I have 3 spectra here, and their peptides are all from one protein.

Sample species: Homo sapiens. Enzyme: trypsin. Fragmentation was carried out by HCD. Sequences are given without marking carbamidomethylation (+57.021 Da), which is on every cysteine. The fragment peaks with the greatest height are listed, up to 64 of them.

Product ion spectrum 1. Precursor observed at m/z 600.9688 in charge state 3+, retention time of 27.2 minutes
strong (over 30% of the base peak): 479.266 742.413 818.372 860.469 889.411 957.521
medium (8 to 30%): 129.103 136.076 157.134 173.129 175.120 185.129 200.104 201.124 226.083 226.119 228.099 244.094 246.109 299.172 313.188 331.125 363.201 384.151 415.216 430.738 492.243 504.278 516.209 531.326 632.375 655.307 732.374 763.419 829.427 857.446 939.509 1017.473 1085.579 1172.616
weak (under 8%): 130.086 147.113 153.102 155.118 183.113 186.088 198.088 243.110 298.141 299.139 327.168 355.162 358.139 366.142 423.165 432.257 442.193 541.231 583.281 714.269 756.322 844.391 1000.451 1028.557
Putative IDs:
- ISDQNASGAPPMTVREK: 99%
Fragment matches:
y8	957.521
y7	860.469
y8^2	479.266
y5	632.375
a2	173.129
y6	763.419
b2	201.124
int(DQ)	244.094
y11	1172.616
y1-H2O	129.103
y10	1085.579
y7^2	430.738
y4	531.326
int(SDQ)	331.125
y8-H2O	939.509
int(GAP)	226.119
b3-H2O	298.141
y1	147.113
b5-NH3	541.231
b2-H2O	183.113
y3	432.257
int(NA)	186.088
b9	844.391
y1-NH3	130.086
int(DQN)	358.139
b8-NH3	756.322
y9	1028.557
int(QN)	243.110

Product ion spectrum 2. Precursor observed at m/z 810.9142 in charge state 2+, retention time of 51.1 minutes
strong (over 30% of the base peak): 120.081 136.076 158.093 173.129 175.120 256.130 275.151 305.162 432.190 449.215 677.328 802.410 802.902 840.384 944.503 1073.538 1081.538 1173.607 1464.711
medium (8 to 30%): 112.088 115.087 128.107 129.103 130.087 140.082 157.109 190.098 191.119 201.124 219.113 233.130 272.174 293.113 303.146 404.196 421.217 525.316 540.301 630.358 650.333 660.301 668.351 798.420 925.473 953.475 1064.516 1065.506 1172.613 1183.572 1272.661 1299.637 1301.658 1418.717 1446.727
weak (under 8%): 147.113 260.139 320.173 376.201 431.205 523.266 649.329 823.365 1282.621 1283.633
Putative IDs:
- RYEVEYLQFAFR: 99%
Fragment matches:
y1	175.120
imm F	120.081
y7	944.503
b5	677.328
b3	449.215
b8	1081.538
imm Y	136.076
y11	1464.711
y8	1073.538
y1-NH3	158.093
b6	840.384
precursor-NH3^2	802.410
y2-NH3	305.162
b3-NH3	432.190
y9 iso1	1173.607
y9	1172.613
b7	953.475
y10	1301.658
y1-H2O	157.109
b10	1299.637
y4	540.301
int(YE)	293.113
imm R-NH3	112.088
b2-NH3	303.146
int(FA-CO)	191.119
b5-NH3	660.301
b11	1446.727
int(FA)	219.113
a11	1418.717
b8-NH3	1064.516
y5	668.351
a3	421.217
b10^2	650.333
y10-H2O	1283.633
b6-NH3	823.365
a5	649.329
y4-NH3	523.266
b2	320.173
b3-H2O	431.205
y3-NH3	376.201
b10-NH3	1282.621

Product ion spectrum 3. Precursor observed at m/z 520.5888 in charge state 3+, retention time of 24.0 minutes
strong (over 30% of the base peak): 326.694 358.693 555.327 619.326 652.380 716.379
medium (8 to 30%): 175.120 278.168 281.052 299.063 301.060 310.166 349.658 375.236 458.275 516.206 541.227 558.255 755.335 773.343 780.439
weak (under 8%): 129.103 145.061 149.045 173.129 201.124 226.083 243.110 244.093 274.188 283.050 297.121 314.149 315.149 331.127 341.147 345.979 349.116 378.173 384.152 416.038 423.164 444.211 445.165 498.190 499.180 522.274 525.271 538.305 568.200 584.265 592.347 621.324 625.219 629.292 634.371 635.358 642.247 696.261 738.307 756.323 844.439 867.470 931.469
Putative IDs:
- ISDQNASGAPPM[+15.9949]TVR: 99%
Fragment matches:
y6-CH4SO	652.380
y5-CH4SO	555.327
y6^2	358.693
y6	716.379
y6-CH4SO^2	326.694
y5	619.326
y5^2	310.166
y5-CH4SO^2	278.168
b5	558.255
y4-CH4SO	458.275
y8-CH4SO	780.439
y1	175.120
y3	375.236
b8	773.343
b5-NH3	541.227
b8-H2O	755.335
y9-CH4SO	867.470
b8-NH3	756.323
y8	844.439
b2	201.124
a2	173.129
y4	522.274
int(DQ)	244.093
b4	444.211
y9	931.469
int(SDQ)	331.127
y2	274.188
b6	629.292
int(QN)	243.110
int(QNA)	314.149
int(SG)	145.061

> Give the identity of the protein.
TBC1 domain family member 22B (TBC1D22B, Q9NU19).

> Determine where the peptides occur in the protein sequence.
ISDQNASGAPPMTVR (167-181), ISDQNASGAPPMTVREK (167-183), RYEVEYLQFAFR (397-408).

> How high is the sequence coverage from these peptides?
Out of 505 residues, 29; that is 6%.